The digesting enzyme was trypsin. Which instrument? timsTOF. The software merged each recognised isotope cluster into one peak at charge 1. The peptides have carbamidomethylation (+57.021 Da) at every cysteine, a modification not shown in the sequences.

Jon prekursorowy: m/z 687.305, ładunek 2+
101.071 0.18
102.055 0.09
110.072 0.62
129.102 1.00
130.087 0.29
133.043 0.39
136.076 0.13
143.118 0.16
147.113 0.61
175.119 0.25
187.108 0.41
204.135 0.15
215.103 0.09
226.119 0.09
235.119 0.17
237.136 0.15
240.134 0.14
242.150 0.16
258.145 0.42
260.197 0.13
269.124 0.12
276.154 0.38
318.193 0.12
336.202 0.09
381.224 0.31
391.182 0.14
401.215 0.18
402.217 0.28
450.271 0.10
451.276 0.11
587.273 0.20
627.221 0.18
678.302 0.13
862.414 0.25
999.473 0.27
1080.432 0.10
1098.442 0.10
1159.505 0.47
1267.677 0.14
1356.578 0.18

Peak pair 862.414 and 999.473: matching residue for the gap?
Taking the difference yields 137.059, in agreement with histidine (H), residue mass 137.059.

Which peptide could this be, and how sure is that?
{"DVCHDVEKDEK": "99%"}

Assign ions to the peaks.
102.06 -> immonium E | 110.07 -> immonium H | 129.10 -> y1-H2O | 130.09 -> y1-NH3 | 133.04 -> immonium C(cam) | 147.11 -> y1 | 187.11 -> a2 | 215.10 -> b2 | 258.15 -> y2-H2O | 276.15 -> y2 | 391.18 -> y3 | 627.22 -> b5 | 678.30 -> precursor-H2O++ | 862.41 -> y7 | 999.47 -> y8 | 1080.43 -> b9-H2O | 1098.44 -> b9 | 1159.51 -> y9

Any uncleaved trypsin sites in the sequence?
Cleavage was missed after K8, for a total of 1.

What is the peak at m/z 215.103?
That peak, m/z 215.103, is b2: the first 2 residues (DV), charge 1+.

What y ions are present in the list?
y1, y2, y3, y7, y8 and y9.

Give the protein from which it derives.
Probable ATP-dependent RNA helicase DDX5 (Ddx5, Q61656), residues 318 to 328.